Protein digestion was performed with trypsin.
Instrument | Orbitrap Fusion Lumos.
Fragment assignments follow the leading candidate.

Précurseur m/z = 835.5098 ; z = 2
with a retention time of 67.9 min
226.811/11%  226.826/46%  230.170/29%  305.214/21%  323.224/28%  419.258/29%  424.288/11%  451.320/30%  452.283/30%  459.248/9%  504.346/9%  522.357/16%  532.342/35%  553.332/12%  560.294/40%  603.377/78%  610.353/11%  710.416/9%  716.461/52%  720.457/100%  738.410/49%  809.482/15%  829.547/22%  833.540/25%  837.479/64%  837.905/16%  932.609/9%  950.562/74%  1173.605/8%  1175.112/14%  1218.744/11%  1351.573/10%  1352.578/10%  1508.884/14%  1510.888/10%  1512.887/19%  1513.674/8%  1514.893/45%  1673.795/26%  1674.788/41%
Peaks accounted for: 305.214 (intact tag), 424.288 (a1), 451.320 (y1), 452.283 (b1), 504.346 (y2-H2O), 522.357 (y2), 553.332 (b2), 610.353 (b3), 710.416 (a4), 720.457 (y4), 738.410 (b4), 809.482 (a5), 833.540 (y5), 837.479 (b5), 932.609 (y6), 950.562 (b6), 1218.744 (y9)
Ranked matches:
1. (+304.21)-FTGQVLPTAK(+304.21) | high
Modifications: a TMTpro tag on the N-terminus and a TMTpro tag on K10 | Chemical formula: C65[13C]14H130N14[15N]4O20 | Calculated mass: 1669.0060 Da | Mass error: -0.6 ppm | Share of listed intensity explained: 45% | Bonds covered: 8 of 9 | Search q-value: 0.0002 | Stretches of unproven order: P7-T8